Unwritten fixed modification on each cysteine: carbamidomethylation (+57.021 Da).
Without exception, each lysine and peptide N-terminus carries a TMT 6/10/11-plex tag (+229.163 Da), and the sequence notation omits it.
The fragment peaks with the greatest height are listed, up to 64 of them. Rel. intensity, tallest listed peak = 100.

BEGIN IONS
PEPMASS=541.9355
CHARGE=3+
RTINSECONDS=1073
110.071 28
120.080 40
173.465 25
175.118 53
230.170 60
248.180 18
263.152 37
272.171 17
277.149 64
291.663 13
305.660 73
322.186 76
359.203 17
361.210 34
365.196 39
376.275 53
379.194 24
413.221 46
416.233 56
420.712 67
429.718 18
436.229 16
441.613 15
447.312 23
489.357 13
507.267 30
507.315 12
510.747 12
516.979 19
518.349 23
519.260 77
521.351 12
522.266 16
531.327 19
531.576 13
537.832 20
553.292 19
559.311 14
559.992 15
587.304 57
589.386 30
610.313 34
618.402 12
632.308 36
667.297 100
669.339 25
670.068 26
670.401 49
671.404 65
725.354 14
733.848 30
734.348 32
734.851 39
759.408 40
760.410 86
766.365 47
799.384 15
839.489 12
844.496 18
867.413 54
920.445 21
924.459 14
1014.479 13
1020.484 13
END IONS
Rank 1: ADHGFTVCAFNR
How sure: 99%
Other possibilities: nothing close
Modifications: only the fixed ones
Calculated mass: 1622.7827 Da
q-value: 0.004
Organism: Chaetomium thermophilum
Precursor neutral mass: 1622.785 Da
Termini: one end was not made by the enzyme
Order taken from the database: A1-D2, F10-N11
Assignments:
110.071 Imm-H
120.080 Imm-F
175.118 y1
230.170 cleaved tag
277.149 b3^2
305.660 b4^2
379.194 b5^2
416.233 b2
420.712 b6-H2O^2
429.718 b6^2
436.229 y3
507.267 y4
553.292 b3
610.313 b4
667.297 y5
766.365 y6
867.413 y7
1014.479 y8

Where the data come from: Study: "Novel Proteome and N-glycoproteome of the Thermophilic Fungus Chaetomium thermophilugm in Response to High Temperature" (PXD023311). Species: Thermochaetoides thermophila. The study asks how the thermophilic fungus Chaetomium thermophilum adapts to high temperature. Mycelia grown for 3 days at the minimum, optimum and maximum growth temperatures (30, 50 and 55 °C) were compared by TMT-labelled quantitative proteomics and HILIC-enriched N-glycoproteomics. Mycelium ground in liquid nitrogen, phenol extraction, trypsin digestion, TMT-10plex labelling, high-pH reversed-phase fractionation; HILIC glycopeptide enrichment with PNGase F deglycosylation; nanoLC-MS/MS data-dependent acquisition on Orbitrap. Digestion: trypsin. MS/MS on Q Exactive Plus, fragmentation by HCD.